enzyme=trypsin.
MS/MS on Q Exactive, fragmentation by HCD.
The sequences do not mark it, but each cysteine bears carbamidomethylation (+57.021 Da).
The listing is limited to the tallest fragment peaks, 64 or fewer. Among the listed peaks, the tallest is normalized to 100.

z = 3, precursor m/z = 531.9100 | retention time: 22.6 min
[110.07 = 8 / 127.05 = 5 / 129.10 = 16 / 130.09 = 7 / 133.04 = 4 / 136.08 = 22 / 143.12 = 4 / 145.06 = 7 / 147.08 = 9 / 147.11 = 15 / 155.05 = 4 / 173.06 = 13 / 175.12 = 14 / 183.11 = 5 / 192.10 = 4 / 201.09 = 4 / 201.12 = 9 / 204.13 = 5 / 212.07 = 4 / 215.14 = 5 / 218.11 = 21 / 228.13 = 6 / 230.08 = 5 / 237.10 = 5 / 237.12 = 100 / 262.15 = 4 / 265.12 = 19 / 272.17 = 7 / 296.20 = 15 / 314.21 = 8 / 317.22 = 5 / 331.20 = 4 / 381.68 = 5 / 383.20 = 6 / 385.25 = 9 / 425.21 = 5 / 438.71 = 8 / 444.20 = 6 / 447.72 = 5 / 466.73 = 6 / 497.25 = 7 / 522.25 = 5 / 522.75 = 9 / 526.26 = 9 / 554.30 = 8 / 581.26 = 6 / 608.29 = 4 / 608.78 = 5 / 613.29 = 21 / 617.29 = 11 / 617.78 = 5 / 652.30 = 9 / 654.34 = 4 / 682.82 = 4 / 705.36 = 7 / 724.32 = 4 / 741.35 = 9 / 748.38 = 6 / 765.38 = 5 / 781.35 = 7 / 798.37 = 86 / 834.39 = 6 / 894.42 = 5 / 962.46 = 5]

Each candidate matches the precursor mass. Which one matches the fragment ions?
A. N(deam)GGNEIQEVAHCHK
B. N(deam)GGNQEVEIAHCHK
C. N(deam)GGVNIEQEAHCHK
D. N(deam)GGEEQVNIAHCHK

B, namely N(deam)GGNQEVEIAHCHK.

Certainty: near certain, 98%
Fragment matches:
147.11	y1
444.20	y3
581.26	y4
652.30	y5
765.38	y6
383.20	y6^2+
894.42	y7
447.72	y7^2+
497.25	y8^2+
682.82	y11^2+
173.06	b2
230.08	b3
129.10	y1-H2O
130.09	y1-NH3
438.71	y7-H2O^2+
617.29	y10-NH3^2+
155.05	b2-H2O
212.07	b3-H2O
145.06	a2
110.07	imm. H
133.04	imm. C(cam)